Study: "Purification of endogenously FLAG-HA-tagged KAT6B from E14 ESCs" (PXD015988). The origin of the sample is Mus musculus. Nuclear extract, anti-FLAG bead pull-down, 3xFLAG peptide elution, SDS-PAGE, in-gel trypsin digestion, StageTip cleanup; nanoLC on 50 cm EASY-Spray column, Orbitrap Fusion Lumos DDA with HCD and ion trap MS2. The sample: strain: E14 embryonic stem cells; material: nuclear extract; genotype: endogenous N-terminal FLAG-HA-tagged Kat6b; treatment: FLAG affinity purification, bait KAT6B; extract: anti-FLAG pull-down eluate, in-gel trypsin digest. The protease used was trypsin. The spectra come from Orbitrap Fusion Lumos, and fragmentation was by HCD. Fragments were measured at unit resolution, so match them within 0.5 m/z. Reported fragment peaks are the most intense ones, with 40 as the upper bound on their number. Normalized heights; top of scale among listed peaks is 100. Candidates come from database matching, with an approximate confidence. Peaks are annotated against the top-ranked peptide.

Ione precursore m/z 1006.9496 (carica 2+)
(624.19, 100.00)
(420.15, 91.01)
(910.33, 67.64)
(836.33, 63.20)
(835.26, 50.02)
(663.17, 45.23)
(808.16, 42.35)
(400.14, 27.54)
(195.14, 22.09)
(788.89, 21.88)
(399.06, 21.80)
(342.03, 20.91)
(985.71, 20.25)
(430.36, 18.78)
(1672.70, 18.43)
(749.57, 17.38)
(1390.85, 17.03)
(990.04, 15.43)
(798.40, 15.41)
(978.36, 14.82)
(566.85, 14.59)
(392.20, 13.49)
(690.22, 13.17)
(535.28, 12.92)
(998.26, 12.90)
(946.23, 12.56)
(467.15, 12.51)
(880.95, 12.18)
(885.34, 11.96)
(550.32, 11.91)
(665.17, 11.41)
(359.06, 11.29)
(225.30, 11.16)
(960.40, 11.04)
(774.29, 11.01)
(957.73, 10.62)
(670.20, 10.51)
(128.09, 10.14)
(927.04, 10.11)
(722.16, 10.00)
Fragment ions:
m/z 420.15: y4
m/z 663.17: y6 +KD
m/z 835.26: y8 +GD
m/z 808.16: y17²⁺
m/z 836.33: y18²⁺ +G
m/z 910.33: y19²⁺ +F
m/z 195.14: b2 +GH
m/z 342.03: b3 +F
m/z 399.06: b4 +G
m/z 624.19: b7 +PGA
m/z 535.28: y5 or b6-H2O
m/z 978.36: y20²⁺ or a11
Shortlist:
  GHFGPGAPGPMGDGDKDSGTR [0.90]
Chemical formula: C83H125N27O30S; Precursor error: +2.0 ppm; Backbone bonds with an ion: 7 of 20; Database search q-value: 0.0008; Precursor neutral mass: 2011.885 Da; Order not shown by the fragments: G1-H2, P5-A7, P8-D13, G14-D15, K16-D17, S18-R21